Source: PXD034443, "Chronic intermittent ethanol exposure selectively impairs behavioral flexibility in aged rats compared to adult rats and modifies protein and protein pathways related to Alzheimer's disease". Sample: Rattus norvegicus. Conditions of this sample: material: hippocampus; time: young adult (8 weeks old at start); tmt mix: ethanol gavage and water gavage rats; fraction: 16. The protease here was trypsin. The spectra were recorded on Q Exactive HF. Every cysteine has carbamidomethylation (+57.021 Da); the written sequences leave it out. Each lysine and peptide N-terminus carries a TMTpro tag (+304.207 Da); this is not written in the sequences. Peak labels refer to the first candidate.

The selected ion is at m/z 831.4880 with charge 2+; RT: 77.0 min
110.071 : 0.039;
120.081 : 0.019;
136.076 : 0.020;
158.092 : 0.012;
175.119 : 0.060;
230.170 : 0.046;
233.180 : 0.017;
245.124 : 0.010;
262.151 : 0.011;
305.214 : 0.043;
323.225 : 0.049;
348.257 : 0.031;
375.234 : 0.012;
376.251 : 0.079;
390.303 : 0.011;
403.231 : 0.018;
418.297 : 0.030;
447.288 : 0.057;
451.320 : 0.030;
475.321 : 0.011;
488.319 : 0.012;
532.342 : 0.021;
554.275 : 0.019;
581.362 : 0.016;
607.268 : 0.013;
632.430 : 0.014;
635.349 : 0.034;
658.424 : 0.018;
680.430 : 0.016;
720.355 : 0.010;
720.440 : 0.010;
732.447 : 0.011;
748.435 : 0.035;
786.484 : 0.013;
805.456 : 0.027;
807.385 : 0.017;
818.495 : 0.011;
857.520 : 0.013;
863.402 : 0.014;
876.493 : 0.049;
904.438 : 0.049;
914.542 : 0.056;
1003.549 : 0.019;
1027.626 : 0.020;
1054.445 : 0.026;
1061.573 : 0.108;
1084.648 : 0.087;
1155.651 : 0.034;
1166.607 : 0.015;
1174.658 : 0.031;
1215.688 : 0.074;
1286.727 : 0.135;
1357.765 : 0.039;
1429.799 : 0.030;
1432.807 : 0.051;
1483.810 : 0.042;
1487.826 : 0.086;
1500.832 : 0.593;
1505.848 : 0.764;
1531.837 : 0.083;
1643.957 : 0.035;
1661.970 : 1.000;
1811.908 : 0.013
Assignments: 175.119 -> y1 | 262.151 -> y2 | 375.234 -> y3 | 488.319 -> y4 | 658.424 -> y6 | 786.484 -> y7 | 857.520 -> y8 | 914.542 -> y9 | 1027.626 -> y10 | 1084.648 -> y11 | 1215.688 -> y12 | 1286.727 -> y13 | 376.251 -> b1 | 447.288 -> b2 | 635.349 -> b4 | 748.435 -> b5 | 805.456 -> b6 | 876.493 -> b7 | 1061.573 -> b9 | 1174.658 -> b10 | 158.092 -> y1-NH3 | 245.124 -> y2-NH3 | 348.257 -> a1 | 720.440 -> a5 | 1661.970 -> prec | 305.214 -> whole tag
Proposed peptide: AAMGLGAQGLILSR (0.99)
Formula: C66[13C]7H129N19[15N]2O20S
Calculated monoisotopic mass: 1660.9619 Da
Precursor mass error: -0.3 ppm
Matched intensity: 47%
Cleavages seen: 13 of 13
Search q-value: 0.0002
Residues whose order the peaks leave open: none